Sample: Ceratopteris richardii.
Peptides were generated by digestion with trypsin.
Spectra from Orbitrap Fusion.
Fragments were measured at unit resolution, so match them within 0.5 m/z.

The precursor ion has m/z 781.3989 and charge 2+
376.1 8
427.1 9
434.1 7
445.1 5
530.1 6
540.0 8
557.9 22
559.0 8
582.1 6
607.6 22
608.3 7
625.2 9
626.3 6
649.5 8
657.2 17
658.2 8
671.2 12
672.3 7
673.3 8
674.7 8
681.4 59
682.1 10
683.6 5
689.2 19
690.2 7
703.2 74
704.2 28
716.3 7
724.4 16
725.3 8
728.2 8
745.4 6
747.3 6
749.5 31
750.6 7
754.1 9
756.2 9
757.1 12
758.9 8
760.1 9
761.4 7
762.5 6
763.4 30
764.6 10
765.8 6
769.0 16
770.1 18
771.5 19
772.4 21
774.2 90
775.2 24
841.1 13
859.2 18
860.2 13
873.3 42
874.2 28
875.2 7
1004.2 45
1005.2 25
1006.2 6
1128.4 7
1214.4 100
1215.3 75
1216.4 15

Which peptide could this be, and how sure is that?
{"ISM[Oxidation]PIMVAPTAMQR": "99%"}

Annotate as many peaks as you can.
y3 at 434.1, y6 at 703.2, y7 at 774.2, y8 at 873.3, y9 at 1004.2, y11 at 1214.4, y11(2+) at 607.6, y12(2+) at 681.4, b4 at 445.1, b6 at 689.2, b8 at 859.2, b11 at 1128.4, y7-H2O at 756.2, b4-H2O at 427.1, b5-H2O at 540.0, b6-H2O at 671.2, b7-H2O at 770.1, a5 at 530.1, prec-H2O(2+) at 772.4, b6 isotope at 690.2, y6 isotope at 704.2, y7 isotope at 775.2, y8 isotope at 874.2, y9 isotope at 1005.2, y11 isotope at 1215.3

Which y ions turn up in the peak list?
y3, y6, y7, y8, y9, y11 and y12.

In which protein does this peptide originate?
(S)-2-hydroxy-acid oxidase (KP509_30G034800, A0A8T2R368), residues 71 to 84; it is shared, with other genes numbering 1.

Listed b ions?
b4, b6, b8 and b11.